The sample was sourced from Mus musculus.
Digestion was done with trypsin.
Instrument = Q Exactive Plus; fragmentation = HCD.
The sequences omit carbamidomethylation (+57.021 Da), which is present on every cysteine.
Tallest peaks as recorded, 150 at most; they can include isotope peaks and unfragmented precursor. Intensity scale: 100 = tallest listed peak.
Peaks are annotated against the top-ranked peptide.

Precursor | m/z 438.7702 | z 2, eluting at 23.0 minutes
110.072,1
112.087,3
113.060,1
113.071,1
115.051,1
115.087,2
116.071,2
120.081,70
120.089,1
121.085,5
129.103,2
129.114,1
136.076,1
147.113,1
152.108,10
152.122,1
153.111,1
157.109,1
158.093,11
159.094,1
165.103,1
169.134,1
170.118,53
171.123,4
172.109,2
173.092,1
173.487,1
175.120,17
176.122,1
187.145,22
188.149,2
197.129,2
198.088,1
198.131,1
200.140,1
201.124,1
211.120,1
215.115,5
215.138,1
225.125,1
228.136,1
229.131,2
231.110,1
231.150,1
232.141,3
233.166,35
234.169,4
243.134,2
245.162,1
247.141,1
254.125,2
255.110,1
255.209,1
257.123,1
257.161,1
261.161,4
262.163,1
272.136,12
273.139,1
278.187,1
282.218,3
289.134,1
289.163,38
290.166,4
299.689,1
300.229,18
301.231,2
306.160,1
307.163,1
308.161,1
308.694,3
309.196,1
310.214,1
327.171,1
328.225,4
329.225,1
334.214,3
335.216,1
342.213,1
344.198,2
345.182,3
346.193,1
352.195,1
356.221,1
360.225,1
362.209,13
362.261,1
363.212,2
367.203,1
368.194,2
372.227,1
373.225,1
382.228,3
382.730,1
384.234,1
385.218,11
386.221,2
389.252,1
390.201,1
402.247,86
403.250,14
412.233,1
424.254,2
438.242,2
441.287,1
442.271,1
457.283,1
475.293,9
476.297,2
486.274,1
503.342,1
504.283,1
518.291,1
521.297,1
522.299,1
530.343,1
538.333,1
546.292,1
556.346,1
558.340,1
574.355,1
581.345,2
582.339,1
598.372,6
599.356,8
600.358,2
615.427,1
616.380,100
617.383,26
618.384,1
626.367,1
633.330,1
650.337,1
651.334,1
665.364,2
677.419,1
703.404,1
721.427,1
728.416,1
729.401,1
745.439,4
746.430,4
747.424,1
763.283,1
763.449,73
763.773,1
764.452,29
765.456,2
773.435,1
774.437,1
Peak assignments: 175.120 -> y(1) | 232.141 -> y(2) | 289.163 -> y(3) | 402.247 -> y(4) | 616.380 -> y(5) | 308.694 -> y(5) 2+ | 763.449 -> y(6) | 382.228 -> y(6) 2+ | 261.161 -> b(2) | 475.293 -> b(3) | 157.109 -> y(1)-H2O | 158.093 -> y(1)-NH3 | 215.115 -> y(2)-NH3 | 272.136 -> y(3)-NH3 | 384.234 -> y(4)-H2O | 385.218 -> y(4)-NH3 | 599.356 -> y(5)-NH3 | 746.430 -> y(6)-NH3 | 457.283 -> b(3)-H2O | 233.166 -> a(2) | 115.051 -> int GG | 228.136 -> int LGG | 300.229 -> int K(+86.04)L-CO | 328.225 -> int K(+86.04)L | 334.214 -> int FK(+86.04)-CO | 362.209 -> int FK(+86.04) | 442.271 -> int K(+86.04)LGG | 112.087 -> immonium R-NH3 | 120.081 -> immonium F | 129.114 -> immonium R | 121.085 -> immonium F iso1 | 159.094 -> y(1)-NH3 iso1 | 176.122 -> y(1) iso1 | 234.169 -> a(2) iso1 | 262.163 -> b(2) iso1 | 273.139 -> y(3)-NH3 iso1 | 290.166 -> y(3) iso1 | 301.231 -> int K(+86.04)L-CO iso1 | 309.196 -> y(5) 2+ iso1 | 329.225 -> int K(+86.04)L iso1 | 335.216 -> int FK(+86.04)-CO iso1 | 363.212 -> int FK(+86.04) iso1 | 382.730 -> y(6) 2+ iso1 | 386.221 -> y(4)-NH3 iso1 | 403.250 -> y(4) iso1 | 476.297 -> b(3) iso1 | 600.358 -> y(5)-NH3 iso1 | 617.383 -> y(5) iso1 | 618.384 -> y(5) iso2 | 764.452 -> y(6) iso1 | 765.456 -> y(6) iso2
Peptide: IFK(+86.04)LGGR (0.90)
Modifications: hydroxyisobutyrylation on K3
Monoisotopic mass: 875.5229 Da
Mass error: +3.4 ppm
Explained intensity: 77%
Residues whose order the peaks leave open: none